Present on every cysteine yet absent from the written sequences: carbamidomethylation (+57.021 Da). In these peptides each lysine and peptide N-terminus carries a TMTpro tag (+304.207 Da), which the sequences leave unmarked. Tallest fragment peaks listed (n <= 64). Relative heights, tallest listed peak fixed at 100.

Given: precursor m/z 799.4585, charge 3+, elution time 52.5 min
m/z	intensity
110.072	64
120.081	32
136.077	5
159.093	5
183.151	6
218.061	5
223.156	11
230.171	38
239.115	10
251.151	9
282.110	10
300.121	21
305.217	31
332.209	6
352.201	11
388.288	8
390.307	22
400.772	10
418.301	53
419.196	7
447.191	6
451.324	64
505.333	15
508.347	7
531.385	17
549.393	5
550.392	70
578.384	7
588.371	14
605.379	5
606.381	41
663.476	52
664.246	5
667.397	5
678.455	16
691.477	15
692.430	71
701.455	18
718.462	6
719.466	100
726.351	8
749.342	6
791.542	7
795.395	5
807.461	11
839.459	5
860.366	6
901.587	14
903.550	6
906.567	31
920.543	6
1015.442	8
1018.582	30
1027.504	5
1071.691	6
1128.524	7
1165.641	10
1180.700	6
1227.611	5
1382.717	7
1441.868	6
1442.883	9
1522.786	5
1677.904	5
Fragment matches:
| m/z | ion |
|---|---|
| 110.072 | imm(H) |
| 120.081 | imm(F) |
| 218.061 | int(CG) |
| 223.156 | int(HL-CO) |
| 239.115 | int(TH) |
| 251.151 | int(HL) |
| 282.110 | int(PSD-H2O) |
| 300.121 | int(PSD) |
| 305.217 | intact tag |
| 352.201 | int(LTH) |
| 390.307 | a(1)+ |
| 400.772 | y(4)++ |
| 418.301 | b(1)+ |
| 447.191 | int(PSDF) |
| 451.324 | y(1)+ |
| 505.333 | b(2)+ |
| 550.392 | y(2)+ |
| 578.384 | a(3)+ |
| 588.371 | b(3)-H2O+ |
| 606.381 | b(3)+ |
| 663.476 | y(3)+ |
| 664.246 | int(PSDFCG) |
| 701.455 | b(4)-H2O+ |
| 719.466 | b(4)+ |
| 839.459 | y(12)++ |
| 901.587 | y(5)+ |
| 903.550 | b(6)+ |
| 1018.582 | b(7)+ |
| 1071.691 | y(7)+ |
| 1165.641 | b(8)+ |
| 1677.904 | y(12)+ |
Candidate: LSTLPSDFCGLTHLVK
Posterior probability: 0.99
Runners-up: none in contention
PTMs: only the fixed ones
Chemical formula: C96[13C]14H180N22[15N]4O30S
Precursor mass error: +4.4 ppm
Bonds covered: 13 of 15
Species: Mus musculus
Residues the ladder does not order: P5-S6, G10-L11

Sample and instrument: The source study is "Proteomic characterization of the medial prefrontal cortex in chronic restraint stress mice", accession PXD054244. Organism of origin: Mus musculus. Sample details: material: medial prefrontal cortex. The digestion used trypsin. Acquired on Orbitrap Fusion Lumos.